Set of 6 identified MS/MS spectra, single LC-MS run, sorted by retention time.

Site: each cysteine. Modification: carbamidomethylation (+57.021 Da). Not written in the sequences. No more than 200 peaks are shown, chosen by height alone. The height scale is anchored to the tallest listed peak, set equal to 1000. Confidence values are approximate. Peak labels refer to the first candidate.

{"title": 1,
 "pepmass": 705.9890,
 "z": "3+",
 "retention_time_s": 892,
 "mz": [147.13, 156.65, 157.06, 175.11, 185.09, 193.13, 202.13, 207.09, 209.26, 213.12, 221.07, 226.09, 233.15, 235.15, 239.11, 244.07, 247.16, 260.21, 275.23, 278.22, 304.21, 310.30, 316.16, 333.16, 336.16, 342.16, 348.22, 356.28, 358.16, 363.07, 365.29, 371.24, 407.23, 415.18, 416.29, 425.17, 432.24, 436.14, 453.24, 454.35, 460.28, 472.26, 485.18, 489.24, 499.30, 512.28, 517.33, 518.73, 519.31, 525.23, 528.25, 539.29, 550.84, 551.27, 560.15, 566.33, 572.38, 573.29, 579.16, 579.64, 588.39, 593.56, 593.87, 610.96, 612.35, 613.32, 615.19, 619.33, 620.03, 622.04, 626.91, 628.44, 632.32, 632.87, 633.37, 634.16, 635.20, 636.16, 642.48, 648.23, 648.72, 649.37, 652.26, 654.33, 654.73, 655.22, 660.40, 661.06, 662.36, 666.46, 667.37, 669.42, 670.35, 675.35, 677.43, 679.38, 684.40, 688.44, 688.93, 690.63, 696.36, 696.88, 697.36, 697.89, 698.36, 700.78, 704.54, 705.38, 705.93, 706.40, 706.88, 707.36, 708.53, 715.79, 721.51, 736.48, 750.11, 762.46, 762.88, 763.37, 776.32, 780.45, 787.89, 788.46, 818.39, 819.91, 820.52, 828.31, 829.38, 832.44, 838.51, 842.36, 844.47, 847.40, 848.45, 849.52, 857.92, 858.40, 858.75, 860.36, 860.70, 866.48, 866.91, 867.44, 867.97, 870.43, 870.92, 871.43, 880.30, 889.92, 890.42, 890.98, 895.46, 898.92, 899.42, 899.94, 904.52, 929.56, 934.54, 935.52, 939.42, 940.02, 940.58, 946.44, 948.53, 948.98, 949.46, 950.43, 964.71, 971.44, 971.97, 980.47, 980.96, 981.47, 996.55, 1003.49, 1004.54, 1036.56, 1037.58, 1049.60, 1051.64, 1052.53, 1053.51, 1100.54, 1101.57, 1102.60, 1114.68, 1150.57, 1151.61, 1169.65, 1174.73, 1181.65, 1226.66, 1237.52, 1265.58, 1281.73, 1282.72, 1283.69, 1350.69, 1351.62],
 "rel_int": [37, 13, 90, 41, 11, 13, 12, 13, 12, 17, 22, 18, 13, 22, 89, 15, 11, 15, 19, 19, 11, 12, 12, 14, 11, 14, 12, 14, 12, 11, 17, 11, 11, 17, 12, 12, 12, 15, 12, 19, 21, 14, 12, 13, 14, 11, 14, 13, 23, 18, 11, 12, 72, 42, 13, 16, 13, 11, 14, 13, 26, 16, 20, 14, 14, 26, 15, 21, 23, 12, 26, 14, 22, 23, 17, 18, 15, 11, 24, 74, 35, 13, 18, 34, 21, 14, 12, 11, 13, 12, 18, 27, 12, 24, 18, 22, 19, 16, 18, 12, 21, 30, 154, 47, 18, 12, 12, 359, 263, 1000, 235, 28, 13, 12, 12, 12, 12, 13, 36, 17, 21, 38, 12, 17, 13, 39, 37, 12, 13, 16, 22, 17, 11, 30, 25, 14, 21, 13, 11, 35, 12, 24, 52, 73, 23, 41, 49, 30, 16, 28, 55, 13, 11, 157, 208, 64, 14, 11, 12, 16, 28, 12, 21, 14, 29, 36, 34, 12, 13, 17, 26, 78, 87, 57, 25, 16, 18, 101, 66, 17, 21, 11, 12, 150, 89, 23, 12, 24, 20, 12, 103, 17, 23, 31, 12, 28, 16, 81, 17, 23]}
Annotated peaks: 147.13 (y1 +K) | 278.22 (y2 +M) | 365.29 (y3 +S) | 512.28 (y4 +M[Oxidation]) | 613.32 (y5 +T) | 776.32 (y6 +Y) | 847.40 (y7 +A) | 946.44 (y8 +V) | 1003.49 (y9 +G) | 1100.54 (y10 +P) | 550.84 (y10 2+) | 1237.52 (y11 +H) | 619.33 (y11 2+) | 654.73 (y12 2+ +A) | 762.88 (y14 2+ +DT) | 819.91 (y15 2+ +N) | 870.43 (y16 2+ +T) | 898.92 (y17 2+ +G) | 980.47 (y18 2+ +Y) | 157.06 (b2 +GV) | 460.28 (b5-H2O) | 867.44 (b17-H2O 2+) | 1101.57 (y10 13C)
Peptide call: GVYGTNDTAHPGVAYTM[Oxidation]SMK [good]
Chemical formula: C90H138N24O31S2
Precursor neutral mass: 2114.945 Da

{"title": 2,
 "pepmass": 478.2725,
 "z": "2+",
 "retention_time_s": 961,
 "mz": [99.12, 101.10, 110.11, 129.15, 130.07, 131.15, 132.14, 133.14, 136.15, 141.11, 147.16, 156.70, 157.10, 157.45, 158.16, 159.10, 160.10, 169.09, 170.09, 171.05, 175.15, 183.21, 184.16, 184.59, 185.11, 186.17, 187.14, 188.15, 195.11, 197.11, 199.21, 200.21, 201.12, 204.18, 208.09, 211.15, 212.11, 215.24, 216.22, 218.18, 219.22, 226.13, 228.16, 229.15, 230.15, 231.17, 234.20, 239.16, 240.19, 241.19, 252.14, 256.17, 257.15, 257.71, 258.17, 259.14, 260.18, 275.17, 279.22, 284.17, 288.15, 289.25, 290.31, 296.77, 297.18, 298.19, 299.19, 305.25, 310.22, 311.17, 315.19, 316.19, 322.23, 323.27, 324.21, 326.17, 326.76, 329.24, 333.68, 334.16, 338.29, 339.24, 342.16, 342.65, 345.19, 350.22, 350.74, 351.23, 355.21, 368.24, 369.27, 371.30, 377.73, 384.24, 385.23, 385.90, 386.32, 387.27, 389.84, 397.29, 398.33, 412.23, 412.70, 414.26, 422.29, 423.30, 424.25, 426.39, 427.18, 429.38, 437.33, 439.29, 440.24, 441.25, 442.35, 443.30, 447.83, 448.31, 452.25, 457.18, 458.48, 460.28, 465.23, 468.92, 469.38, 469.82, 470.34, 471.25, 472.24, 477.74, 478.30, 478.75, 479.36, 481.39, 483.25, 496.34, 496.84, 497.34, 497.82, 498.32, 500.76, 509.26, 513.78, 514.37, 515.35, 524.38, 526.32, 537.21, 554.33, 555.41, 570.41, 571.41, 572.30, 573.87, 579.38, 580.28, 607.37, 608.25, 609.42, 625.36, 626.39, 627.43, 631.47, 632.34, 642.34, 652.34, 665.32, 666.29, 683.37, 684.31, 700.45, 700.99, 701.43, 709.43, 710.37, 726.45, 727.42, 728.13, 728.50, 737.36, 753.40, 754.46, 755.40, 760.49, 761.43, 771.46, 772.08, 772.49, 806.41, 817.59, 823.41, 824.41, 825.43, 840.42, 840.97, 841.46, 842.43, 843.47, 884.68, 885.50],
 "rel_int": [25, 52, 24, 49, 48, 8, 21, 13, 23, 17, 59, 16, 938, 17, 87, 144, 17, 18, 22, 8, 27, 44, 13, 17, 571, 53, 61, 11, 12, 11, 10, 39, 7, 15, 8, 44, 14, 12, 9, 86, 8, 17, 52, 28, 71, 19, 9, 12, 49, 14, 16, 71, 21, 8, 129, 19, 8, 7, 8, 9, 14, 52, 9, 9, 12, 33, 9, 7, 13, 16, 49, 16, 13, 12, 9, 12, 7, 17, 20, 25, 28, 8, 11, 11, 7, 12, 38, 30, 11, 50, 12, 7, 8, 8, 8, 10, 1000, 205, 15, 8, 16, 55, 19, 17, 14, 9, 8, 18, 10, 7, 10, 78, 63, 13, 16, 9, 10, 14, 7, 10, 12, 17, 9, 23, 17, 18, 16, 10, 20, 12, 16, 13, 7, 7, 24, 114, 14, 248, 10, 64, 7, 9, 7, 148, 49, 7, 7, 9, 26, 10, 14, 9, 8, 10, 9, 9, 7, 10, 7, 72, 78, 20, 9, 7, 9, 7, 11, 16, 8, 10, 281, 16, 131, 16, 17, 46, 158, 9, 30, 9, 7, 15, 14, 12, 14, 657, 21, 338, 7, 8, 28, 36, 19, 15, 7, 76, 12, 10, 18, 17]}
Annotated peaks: 147.16 (y1 +K) | 218.18 (y2 +A) | 289.25 (y3 +A) | 386.32 (y4 +P) | 514.37 (y5 +Q) | 700.45 (y6 +W) | 350.74 (y6 2+) | 771.46 (y7 +A) | 185.11 (b2 +AL) | 256.17 (b3 +A) | 129.15 (y1-H2O) | 200.21 (y2-H2O) | 368.24 (y4-H2O) | 496.34 (y5-H2O) | 497.34 (y5-NH3) | 157.10 (a2) | 228.16 (a3) | 159.10 (immonium W) | 369.27 (y4-H2O 13C) | 387.27 (y4 13C) | 515.35 (y5 13C)
Peptide call: ALAWQPAAK [firm]
Chemical formula: C45H70N12O11
Precursor neutral mass: 954.530 Da

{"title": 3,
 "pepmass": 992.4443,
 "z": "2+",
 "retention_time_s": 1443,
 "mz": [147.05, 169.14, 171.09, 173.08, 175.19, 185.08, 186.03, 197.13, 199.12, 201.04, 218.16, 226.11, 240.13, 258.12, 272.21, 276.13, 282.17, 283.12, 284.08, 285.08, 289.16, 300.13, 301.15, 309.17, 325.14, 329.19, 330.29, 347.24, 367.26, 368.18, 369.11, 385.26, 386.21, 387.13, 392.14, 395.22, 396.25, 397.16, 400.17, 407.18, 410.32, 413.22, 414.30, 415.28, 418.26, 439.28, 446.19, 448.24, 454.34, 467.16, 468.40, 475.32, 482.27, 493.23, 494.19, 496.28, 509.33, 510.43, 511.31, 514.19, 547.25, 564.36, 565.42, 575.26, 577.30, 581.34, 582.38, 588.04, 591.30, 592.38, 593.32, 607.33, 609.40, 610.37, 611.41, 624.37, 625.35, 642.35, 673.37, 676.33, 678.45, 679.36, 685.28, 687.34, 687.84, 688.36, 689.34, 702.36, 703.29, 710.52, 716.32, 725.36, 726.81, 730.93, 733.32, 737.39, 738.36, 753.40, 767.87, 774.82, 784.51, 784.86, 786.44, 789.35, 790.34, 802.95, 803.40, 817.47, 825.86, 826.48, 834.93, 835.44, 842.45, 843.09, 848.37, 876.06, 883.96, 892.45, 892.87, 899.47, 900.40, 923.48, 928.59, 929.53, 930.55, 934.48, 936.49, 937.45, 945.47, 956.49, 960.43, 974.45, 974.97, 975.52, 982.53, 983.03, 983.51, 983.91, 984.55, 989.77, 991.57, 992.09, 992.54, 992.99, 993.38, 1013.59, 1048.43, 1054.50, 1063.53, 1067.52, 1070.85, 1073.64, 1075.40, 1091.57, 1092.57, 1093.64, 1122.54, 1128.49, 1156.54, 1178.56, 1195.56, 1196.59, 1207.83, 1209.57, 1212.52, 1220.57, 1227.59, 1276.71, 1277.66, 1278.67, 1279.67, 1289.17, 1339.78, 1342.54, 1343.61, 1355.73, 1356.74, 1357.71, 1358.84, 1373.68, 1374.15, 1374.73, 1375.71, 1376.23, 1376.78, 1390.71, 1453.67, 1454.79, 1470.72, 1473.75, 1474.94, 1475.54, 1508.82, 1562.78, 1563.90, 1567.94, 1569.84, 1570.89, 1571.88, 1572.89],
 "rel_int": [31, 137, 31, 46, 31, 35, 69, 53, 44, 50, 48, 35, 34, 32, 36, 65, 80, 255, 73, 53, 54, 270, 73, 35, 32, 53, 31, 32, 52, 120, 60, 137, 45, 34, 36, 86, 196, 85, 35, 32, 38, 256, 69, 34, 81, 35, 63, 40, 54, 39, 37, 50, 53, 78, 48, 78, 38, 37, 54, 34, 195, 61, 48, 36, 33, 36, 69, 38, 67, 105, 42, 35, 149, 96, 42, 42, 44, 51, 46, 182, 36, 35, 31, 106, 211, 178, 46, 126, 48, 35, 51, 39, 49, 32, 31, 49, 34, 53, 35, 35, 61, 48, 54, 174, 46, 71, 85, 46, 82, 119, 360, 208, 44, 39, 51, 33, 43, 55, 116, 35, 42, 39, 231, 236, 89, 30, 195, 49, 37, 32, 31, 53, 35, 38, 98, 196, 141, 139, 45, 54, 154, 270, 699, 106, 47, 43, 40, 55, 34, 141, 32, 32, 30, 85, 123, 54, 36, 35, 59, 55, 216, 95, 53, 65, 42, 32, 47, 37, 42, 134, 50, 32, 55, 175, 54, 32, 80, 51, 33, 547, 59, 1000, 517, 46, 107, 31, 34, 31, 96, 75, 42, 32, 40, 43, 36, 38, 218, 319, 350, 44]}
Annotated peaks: 175.19 (y1 +R) | 289.16 (y2 +N) | 418.26 (y3 +E) | 547.25 (y4 +E) | 676.33 (y5 +E) | 936.49 (y7 +FL) | 1067.52 (y8 +M) | 1342.54 (y10 +M[Oxidation]Q) | 1470.72 (y11 +Q) | 1571.88 (y12 +T) | 834.93 (y13 2+ +P) | 892.87 (y14 2+ +D) | 201.04 (b2 +IS) | 413.22 (b4 +DP) | 514.19 (b5 +T) | 642.35 (b6 +Q) | 1048.43 (b9 +M[Oxidation]QM) | 400.17 (y3-H2O) | 825.86 (y13-H2O 2+) | 395.22 (b4-H2O) | 496.28 (b5-H2O) | 624.37 (b6-H2O) | 625.35 (b6-NH3) | 899.47 (b8-H2O) | 900.40 (b8-NH3) | 385.26 (a4) | 789.35 (y6 or b7) | 1195.56 (y9 or b10) | 983.51 (prec-H2O 2+) | 414.30 (b4 13C) | 937.45 (y7 13C) | 1343.61 (y10 13C) | 1572.89 (y12 13C)
Peptide call: ISDPTQM[Oxidation]QMFLEEENR [firm]
Chemical formula: C82H130N22O31S2
Precursor neutral mass: 1982.874 Da

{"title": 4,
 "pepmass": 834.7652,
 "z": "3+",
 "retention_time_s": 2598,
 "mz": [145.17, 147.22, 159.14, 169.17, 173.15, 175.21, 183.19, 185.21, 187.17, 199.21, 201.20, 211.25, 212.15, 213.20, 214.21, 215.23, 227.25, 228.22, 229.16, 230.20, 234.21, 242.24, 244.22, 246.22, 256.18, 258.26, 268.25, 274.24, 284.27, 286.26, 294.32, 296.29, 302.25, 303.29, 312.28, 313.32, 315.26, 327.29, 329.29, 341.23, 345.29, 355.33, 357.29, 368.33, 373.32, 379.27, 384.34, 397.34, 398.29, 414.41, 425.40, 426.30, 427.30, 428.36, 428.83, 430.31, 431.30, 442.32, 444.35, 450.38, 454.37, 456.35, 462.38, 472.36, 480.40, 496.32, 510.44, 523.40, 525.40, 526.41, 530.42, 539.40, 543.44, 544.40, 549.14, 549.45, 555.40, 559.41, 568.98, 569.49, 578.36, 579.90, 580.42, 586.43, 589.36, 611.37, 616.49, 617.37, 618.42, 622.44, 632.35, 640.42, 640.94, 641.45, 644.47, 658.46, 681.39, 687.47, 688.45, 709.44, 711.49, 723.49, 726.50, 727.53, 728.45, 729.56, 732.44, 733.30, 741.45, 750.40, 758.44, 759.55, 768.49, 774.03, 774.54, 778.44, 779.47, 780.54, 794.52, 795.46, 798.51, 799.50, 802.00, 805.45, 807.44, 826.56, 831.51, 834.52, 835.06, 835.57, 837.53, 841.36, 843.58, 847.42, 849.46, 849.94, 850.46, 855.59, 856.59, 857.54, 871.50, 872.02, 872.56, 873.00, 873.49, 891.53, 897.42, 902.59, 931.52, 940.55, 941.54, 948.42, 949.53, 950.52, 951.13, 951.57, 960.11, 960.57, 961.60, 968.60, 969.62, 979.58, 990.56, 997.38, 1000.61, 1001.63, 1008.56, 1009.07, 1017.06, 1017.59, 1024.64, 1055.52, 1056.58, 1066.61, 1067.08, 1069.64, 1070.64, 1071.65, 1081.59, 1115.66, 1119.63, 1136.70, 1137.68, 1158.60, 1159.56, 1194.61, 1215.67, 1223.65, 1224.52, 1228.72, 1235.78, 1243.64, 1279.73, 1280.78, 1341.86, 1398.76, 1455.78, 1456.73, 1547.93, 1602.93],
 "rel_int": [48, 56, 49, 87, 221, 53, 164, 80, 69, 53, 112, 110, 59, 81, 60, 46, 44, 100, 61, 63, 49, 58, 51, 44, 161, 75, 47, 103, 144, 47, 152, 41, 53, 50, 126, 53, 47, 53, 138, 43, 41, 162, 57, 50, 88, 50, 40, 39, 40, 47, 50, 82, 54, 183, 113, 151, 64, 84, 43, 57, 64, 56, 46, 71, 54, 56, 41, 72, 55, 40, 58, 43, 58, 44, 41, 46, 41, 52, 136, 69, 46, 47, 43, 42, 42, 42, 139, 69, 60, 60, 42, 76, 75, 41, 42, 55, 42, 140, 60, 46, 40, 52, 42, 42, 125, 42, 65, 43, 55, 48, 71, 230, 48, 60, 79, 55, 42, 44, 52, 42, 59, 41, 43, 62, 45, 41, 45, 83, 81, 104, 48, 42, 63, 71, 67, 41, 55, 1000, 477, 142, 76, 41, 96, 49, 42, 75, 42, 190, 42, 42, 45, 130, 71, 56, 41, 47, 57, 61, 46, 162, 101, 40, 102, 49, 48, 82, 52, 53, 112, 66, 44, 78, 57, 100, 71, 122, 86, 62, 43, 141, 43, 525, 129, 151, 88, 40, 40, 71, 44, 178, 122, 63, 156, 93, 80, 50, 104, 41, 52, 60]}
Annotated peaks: 147.22 (y1 +K) | 234.21 (y2 +S) | 462.38 (y4 +EV) | 559.41 (y5 +P) | 616.49 (y6 +G) | 687.47 (y7 +A) | 758.44 (y8 +A) | 855.59 (y9 +P) | 428.36 (y9 2+) | 968.60 (y10 +L) | 1069.64 (y11 +T) | 1279.73 (y13 +PI) | 302.25 (b3 +DSV) | 430.31 (b4 +Q) | 543.44 (b5 +I) | 658.46 (b6 +D) | 805.45 (b7 +F) | 1055.52 (b9 +YS) | 1223.65 (b11 +PA) | 315.26 (y3-H2O) | 444.35 (y4-H2O) | 837.53 (y9-H2O) | 185.21 (b2-H2O) | 284.27 (b3-H2O) | 525.40 (b5-H2O) | 175.21 (a2) | 274.24 (a3) | 617.37 (y6 13C) | 688.45 (y7 13C) | 856.59 (y9 13C) | 969.62 (y10 13C) | 1056.58 (b9 13C) | 1070.64 (y11 13C) | 1224.52 (b11 13C) | 1280.78 (y13 13C)
Peptide call: DSVQIDFYSPAPITLPAAGPEVSK [firm]
Chemical formula: C114H176N26O37
Precursor neutral mass: 2501.274 Da

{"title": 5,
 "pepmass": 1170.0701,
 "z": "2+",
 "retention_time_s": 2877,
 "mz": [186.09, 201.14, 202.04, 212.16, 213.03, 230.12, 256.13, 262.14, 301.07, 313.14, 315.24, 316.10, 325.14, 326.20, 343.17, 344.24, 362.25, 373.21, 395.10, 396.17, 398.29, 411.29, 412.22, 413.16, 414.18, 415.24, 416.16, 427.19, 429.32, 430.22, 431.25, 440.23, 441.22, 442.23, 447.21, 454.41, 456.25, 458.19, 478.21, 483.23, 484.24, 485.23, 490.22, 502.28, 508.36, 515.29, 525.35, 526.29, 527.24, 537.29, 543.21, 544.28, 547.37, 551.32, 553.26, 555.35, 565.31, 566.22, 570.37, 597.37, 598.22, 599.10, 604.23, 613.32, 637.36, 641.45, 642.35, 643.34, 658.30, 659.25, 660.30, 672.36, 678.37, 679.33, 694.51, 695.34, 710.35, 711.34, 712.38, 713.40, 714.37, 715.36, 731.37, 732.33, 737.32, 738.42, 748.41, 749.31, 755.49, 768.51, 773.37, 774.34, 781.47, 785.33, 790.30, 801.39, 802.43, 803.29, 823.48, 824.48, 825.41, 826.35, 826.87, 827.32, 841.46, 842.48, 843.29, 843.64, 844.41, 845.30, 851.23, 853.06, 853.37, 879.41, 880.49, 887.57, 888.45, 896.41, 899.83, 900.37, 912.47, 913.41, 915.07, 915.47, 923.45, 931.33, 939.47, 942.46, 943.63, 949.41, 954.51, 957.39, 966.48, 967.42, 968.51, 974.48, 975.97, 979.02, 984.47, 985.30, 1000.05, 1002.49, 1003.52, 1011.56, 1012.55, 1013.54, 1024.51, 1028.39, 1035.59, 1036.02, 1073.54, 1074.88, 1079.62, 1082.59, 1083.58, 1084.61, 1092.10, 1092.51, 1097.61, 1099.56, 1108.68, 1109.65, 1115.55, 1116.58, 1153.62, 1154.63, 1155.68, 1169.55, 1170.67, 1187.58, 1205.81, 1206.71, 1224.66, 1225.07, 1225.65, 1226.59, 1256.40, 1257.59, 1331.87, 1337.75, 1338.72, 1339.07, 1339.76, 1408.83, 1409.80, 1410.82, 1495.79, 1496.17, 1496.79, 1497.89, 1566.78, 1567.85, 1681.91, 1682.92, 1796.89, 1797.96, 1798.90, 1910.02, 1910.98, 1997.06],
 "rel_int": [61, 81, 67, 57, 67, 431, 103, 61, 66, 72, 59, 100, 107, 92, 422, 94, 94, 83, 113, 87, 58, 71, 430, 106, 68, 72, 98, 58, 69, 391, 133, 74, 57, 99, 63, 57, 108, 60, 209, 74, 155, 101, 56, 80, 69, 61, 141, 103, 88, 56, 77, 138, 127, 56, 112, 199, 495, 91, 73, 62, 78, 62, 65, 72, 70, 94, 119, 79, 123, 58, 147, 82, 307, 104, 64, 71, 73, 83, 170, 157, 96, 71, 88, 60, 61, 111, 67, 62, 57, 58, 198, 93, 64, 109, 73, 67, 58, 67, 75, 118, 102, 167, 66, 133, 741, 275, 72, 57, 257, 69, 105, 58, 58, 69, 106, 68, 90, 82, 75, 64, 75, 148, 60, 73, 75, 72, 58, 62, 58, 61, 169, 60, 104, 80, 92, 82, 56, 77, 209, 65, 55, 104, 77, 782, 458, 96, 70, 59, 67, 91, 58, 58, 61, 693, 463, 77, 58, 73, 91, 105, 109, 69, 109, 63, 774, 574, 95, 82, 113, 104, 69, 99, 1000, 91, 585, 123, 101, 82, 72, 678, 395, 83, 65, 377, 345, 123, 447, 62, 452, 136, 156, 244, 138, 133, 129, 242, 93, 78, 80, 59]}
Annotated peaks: 262.14 (y2 +DK) | 478.21 (y4 +SE) | 565.31 (y5 +S) | 678.37 (y6 +L) | 841.46 (y7 +Y) | 954.51 (y8 +I) | 1011.56 (y9 +G) | 1082.59 (y10 +A) | 1153.62 (y11 +A) | 1224.66 (y12 +A) | 1337.75 (y13 +L) | 1408.83 (y14 +A) | 1495.79 (y15 +S) | 748.41 (y15 2+) | 1566.78 (y16 +A) | 1681.91 (y17 +D) | 1796.89 (y18 +D) | 1910.02 (y19 +L) | 1997.06 (y20 +S) | 230.12 (b2 +ND) | 343.17 (b3 +L) | 430.22 (b4 +S) | 658.30 (b6 +LD) | 773.37 (b7 +D) | 844.41 (b8 +A) | 1002.49 (b10 +SA) | 1115.55 (b11 +L) | 373.21 (y3-H2O) | 823.48 (y7-H2O) | 212.16 (b2-H2O) | 213.03 (b2-NH3) | 325.14 (b3-H2O) | 412.22 (b4-H2O) | 525.35 (b5-H2O) | 755.49 (b7-H2O) | 826.35 (b8-H2O) | 913.41 (b9-H2O) | 984.47 (b10-H2O) | 1097.61 (b11-H2O) | 315.24 (a3) | 515.29 (a5) | 974.48 (a10) | 431.25 (b4 13C) | 566.22 (y5 13C) | 659.25 (b6 13C) | 679.33 (y6 13C) | 774.34 (b7 13C) | 842.48 (y7 13C) | 845.30 (b8 13C) | 985.30 (b10-H2O 13C) | 1003.52 (b10 13C) | 1012.55 (y9 13C) | 1083.58 (y10 13C) | 1116.58 (b11 13C) | 1154.63 (y11 13C) | 1338.72 (y13 13C) | 1409.80 (y14 13C) | 1682.92 (y17 13C) | 1910.98 (y19 13C)
Peptide call: NDLSLDDASALAAAGIYLSSEDK [firm]
Chemical formula: C99H159N25O40
Precursor neutral mass: 2338.126 Da

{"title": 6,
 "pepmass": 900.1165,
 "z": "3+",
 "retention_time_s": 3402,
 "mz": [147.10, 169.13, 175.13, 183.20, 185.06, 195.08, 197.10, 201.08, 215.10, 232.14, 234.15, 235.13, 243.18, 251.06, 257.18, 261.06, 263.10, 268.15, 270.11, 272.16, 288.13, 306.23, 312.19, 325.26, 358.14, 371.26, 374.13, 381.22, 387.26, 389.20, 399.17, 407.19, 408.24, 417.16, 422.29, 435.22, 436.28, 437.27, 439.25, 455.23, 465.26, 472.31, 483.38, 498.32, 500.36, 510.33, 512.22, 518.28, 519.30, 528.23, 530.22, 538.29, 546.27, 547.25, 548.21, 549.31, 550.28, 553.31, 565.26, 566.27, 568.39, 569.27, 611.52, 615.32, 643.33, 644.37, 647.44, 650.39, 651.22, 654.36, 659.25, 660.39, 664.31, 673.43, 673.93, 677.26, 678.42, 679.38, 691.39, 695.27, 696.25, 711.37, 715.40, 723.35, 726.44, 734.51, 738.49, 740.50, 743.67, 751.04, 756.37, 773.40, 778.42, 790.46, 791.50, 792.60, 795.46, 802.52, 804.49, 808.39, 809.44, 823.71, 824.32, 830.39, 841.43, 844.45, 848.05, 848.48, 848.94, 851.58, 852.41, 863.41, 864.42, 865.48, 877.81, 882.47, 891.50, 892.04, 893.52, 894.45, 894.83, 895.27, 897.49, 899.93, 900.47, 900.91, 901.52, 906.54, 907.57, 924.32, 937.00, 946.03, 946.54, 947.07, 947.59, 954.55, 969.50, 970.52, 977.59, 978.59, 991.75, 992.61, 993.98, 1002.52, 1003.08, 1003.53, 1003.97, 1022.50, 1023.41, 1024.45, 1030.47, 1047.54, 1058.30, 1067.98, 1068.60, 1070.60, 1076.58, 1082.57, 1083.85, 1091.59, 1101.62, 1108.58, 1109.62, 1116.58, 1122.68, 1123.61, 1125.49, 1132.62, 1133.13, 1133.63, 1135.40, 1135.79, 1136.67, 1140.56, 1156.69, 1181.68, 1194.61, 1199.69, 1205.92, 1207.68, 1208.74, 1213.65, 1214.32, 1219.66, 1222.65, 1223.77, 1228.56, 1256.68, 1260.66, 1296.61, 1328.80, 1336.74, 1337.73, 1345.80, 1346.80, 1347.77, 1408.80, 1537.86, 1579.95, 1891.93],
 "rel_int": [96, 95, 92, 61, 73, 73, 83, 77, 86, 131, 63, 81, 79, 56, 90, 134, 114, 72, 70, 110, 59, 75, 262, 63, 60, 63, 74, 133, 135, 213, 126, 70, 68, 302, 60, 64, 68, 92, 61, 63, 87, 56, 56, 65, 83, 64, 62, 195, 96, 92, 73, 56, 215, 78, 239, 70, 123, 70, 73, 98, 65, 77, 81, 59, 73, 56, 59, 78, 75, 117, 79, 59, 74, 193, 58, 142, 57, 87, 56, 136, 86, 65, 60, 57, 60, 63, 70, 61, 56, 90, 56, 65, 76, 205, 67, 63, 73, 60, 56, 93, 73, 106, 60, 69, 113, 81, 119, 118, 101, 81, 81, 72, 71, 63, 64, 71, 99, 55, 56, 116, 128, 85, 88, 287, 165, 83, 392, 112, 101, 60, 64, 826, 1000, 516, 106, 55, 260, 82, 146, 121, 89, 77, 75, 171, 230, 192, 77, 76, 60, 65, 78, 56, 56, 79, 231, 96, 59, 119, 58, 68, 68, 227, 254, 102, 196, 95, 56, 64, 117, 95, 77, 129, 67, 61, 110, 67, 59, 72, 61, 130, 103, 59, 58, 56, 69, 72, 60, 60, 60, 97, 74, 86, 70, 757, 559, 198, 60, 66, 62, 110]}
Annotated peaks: 147.10 (y1 +K) | 422.29 (y3 +FQ) | 679.38 (y5 +KE) | 778.42 (y6 +V) | 893.52 (y7 +D) | 1022.50 (y8 +E) | 1135.79 (y9 +L) | 1345.80 (y11 +PI) | 673.43 (y11 2+) | 1579.95 (y13 +SF) | 848.05 (y14 2+ +D) | 897.49 (y15 2+ +V) | 946.03 (y16 2+ +P) | 1002.52 (y17 2+ +I) | 1132.62 (y19 2+ +ME) | 823.71 (y21 3+ +GF) | 288.13 (b3 +ETG) | 435.22 (b4 +F) | 566.27 (b5 +M) | 695.27 (b6 +E) | 808.39 (b7 +I) | 257.18 (y2-H2O) | 270.11 (b3-H2O) | 417.16 (b4-H2O) | 548.21 (b5-H2O) | 677.26 (b12 2+ or b6-H2O) | 790.46 (y13 2+ or b7-H2O) | 549.31 (b5-H2O 13C) | 1023.41 (y8 13C) | 1136.67 (y9 13C) | 1346.80 (y11 13C)
Peptide call: ETGFMEIPVDSFPILEDVKEFQK [firm]
Chemical formula: C124H188N26O39S
Precursor neutral mass: 2697.328 Da

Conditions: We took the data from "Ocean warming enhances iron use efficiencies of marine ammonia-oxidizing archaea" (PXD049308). The biological source of the sample is Nitrosopumilus maritimus SCM1. Recorded for this sample: strain: SCM1; material: whole cells; medium: trace metal clean medium with 1 mM ammonia. Protease for the digest: trypsin. MS used: Orbitrap Fusion. Fragments were measured at unit resolution, so match them within 0.5 m/z.